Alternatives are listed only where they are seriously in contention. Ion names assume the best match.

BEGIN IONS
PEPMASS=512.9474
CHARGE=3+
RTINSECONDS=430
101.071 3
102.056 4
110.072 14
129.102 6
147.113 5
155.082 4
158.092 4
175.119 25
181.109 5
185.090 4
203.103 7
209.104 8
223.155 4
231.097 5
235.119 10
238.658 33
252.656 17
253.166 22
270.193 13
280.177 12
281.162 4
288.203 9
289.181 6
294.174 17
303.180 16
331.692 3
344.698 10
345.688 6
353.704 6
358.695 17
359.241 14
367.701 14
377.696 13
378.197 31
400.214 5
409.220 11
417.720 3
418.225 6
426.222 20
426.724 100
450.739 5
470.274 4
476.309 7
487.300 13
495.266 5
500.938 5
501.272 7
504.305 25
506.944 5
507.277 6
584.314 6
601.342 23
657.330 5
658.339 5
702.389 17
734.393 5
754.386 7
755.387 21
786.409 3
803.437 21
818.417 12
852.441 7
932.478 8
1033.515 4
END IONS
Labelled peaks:
175.119 y1
504.305 b4
601.342 y5
253.166 b2-NH3
803.437 y7
294.174 b5-H2O^2+
358.695 b6-H2O^2+
252.656 b4^2+
702.389 y6
303.180 b5^2+
367.701 b6^2+
110.072 immonium H
359.241 y3
270.193 b2
487.300 y4
818.417 b7-NH3
409.220 b7-H2O^2+
235.119 internal PH
288.203 y2
932.478 y8
476.309 a4
203.103 internal TT
507.277 precursor-H2O^3+ 13C
584.314 y5-NH3
418.225 b7^2+
231.097 internal TE
734.393 b6
506.944 precursor-H2O^3+
102.056 immonium E
158.092 y1-NH3
470.274 y4-NH3
786.409 y7-NH3
101.071 immonium Q
Potential peptides: {"IRPHTETTNQALR": "99%"}
Modifications: none; Calculated mass: 1535.8168 Da; Precursor mass error: +2.3 ppm; Intensity explained: 52%; Protein match: Uncharacterized protein (CHLRE_02g144450v5, A8J0T8); Position in protein: 123-135; Protein's organism: Chlamydomonas reinhardtii; Observed mass: 1535.820 Da; Peptide ends: one end was not made by the enzyme; Stretches of unproven order: I1-R2, P3-H4

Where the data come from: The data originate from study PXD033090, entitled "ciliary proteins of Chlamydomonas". The sample was obtained from Chlamydomonas reinhardtii. Sample conditions: strain: 21gr (CC-1690, mt+); genotype: wild type; material: cilia. Protease for the digest: trypsin. MS2 spectra: HCD, acquired on Q Exactive HF.